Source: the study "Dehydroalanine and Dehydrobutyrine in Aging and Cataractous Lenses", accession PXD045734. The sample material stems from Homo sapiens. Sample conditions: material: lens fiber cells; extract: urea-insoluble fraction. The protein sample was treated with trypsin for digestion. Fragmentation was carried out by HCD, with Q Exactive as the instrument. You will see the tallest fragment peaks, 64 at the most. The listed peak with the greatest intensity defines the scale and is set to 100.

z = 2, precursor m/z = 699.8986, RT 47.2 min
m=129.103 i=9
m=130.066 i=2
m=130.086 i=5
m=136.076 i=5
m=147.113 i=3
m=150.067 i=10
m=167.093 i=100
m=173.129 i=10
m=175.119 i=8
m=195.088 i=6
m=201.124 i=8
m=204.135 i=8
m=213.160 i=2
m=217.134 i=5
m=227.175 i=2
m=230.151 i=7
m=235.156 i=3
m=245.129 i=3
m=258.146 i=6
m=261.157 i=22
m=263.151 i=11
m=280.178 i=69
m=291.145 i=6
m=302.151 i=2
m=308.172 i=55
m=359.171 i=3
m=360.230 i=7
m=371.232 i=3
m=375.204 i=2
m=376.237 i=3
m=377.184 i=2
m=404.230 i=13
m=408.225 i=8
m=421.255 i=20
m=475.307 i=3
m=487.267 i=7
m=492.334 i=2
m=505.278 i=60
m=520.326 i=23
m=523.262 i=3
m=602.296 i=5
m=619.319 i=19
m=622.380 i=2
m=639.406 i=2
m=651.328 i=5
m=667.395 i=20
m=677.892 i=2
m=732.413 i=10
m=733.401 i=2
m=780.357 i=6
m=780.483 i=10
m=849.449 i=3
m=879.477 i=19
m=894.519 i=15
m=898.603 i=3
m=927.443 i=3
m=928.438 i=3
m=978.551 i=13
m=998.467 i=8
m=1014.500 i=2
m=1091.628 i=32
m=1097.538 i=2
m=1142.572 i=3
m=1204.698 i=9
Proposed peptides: {"(+57.02)-HLLVFINPFGGK": "65%", "H(+57.02)LLVFINPFGGK": "20%"}
Neutral mass: 1397.783 Da
What each peak is (first sequence): 147.113: y1 | 204.135: y2 | 261.157: y3 | 408.225: y4 | 505.278: y5 | 619.319: y6 | 732.413: y7 | 879.477: y8 | 978.551: y9 | 1091.628: y10 | 1204.698: y11 | 195.088: b1 | 308.172: b2 | 421.255: b3 | 520.326: b4 | 667.395: b5 | 780.483: b6 | 894.519: b7 | 129.103: y1-H2O | 130.086: y1-NH3 | 602.296: y6-NH3 | 167.093: a1 | 280.178: a2 | 492.334: a4 | 213.160: int. LV | 217.134: int. PF-CO | 227.175: int. LL | 245.129: int. PF | 302.151: int. PFG | 359.171: int. NPF | 360.230: int. LVF | 375.204: int. FIN